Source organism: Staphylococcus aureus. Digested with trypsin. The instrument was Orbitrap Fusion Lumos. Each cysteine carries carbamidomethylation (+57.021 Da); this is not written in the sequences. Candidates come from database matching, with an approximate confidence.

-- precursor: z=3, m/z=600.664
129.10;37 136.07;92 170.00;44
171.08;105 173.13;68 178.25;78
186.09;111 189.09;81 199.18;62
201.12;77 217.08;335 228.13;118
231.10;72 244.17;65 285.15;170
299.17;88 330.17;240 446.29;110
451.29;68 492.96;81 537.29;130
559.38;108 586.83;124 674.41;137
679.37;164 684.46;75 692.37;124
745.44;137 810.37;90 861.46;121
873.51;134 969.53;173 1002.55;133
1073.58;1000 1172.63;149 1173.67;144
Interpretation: none found
Neutral mass: 1798.970 Da